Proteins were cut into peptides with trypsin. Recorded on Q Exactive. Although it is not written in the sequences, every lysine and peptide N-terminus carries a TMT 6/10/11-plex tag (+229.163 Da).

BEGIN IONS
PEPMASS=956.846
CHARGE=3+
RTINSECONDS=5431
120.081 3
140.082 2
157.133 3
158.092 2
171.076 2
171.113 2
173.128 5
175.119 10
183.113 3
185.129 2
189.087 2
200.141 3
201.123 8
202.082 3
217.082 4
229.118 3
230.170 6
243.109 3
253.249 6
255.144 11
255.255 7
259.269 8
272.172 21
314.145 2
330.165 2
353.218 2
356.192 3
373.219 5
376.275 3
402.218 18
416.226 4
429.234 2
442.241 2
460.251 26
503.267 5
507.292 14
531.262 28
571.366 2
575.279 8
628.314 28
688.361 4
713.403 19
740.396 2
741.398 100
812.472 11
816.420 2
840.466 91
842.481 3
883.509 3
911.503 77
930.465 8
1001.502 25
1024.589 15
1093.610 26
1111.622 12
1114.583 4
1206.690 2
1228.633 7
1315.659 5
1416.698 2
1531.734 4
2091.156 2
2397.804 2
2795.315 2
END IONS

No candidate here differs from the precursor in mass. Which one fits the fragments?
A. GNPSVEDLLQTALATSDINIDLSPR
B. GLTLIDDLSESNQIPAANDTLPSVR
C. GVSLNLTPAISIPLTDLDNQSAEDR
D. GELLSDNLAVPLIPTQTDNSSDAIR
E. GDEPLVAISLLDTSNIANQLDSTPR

E
Count of matched b and y ions: 2 for A, 2 for B, 1 for C, 1 for D and 22 for E.

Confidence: 99%
Peak annotations:
internal AI-CO: 157.133
y1-NH3: 158.092
internal TS-H2O: 171.076
internal VA: 171.113
internal IS-CO: 173.128
y1: 175.119
internal IS-H2O: 183.113
internal AI: 185.129
internal TS: 189.087
internal IS: 201.123
internal SN: 202.082
internal DT: 217.082
internal LD: 229.118
cleaved tag: 230.170
internal NQ: 243.109
y2-NH3: 255.144
y2: 272.172
internal ANQ: 314.145
internal LDT: 330.165
y3-NH3: 356.192
y3: 373.219
b2: 402.218
internal SLLD: 429.234
y4-H2O: 442.241
y4: 460.251
a3: 503.267
b3: 531.262
y5: 575.279
b4: 628.314
y6: 688.361
a5: 713.403
b5: 741.398
a6: 812.472
y7: 816.420
b6: 840.466
a7: 883.509
b7: 911.503
y8: 930.465
y9: 1001.502
b8: 1024.589
b9-H2O: 1093.610
b9: 1111.622
y10: 1114.583
b10-H2O: 1206.690
y11: 1228.633
y12: 1315.659
y13: 1416.698
y14: 1531.734